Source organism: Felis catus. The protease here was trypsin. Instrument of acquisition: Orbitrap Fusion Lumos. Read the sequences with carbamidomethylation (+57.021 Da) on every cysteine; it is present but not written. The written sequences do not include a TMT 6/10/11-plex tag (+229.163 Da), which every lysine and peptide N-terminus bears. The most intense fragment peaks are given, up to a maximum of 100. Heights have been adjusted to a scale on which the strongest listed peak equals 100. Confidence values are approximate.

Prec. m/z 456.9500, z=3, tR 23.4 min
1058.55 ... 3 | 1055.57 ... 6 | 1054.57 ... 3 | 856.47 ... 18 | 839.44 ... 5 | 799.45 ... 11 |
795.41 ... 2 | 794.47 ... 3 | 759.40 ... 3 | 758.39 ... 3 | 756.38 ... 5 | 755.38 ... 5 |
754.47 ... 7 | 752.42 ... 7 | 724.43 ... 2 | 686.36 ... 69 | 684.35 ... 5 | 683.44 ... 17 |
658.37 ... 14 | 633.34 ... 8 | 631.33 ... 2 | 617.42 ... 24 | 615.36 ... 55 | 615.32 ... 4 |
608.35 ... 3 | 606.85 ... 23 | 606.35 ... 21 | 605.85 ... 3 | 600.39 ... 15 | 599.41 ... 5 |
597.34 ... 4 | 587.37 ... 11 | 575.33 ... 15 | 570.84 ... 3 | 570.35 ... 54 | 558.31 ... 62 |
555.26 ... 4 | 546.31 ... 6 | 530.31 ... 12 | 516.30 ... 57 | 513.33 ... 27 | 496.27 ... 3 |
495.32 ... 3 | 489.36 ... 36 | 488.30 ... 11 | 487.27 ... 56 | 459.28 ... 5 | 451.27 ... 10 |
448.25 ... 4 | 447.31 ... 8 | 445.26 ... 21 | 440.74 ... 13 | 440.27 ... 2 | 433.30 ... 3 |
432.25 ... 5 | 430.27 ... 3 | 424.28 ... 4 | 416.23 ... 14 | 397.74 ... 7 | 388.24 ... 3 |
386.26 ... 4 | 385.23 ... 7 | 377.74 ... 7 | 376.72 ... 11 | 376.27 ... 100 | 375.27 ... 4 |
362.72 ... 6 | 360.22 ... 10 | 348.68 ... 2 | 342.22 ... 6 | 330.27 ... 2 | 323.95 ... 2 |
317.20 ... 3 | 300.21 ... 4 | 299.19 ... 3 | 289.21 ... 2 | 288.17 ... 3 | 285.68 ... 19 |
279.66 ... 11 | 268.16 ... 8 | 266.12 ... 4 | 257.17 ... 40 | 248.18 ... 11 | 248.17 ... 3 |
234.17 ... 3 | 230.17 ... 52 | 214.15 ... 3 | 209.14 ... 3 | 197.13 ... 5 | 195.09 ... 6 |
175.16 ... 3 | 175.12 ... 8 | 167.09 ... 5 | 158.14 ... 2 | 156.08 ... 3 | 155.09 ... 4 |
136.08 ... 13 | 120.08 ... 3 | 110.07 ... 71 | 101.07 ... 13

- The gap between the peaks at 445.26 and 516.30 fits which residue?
  The separation is 71.04, consistent with alanine (A) at residue mass 71.04.

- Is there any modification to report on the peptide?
  No modification to report.

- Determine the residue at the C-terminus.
  K (lysine).

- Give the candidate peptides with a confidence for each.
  {"SQAVHQLK": "near certain"}

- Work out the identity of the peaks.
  [(376.27, "y1 +K"), (489.36, "y2 +L"), (617.42, "y3 +Q"), (754.47, "y4 +H"), (377.74, "y4++"), (317.20, "b1 +S"), (445.26, "b2 +Q"), (516.30, "b3 +A"), (615.36, "b4 +V"), (752.42, "b5 +H"), (376.72, "b5++"), (440.74, "b6++ +Q"), (599.41, "y3-H2O"), (600.39, "y3-NH3"), (289.21, "a1"), (488.30, "a3"), (587.37, "a4"), (724.43, "a5"), (451.27, "precursor-NH3+++"), (101.07, "Q immonium"), (110.07, "H immonium"), (230.17, "tag ion")]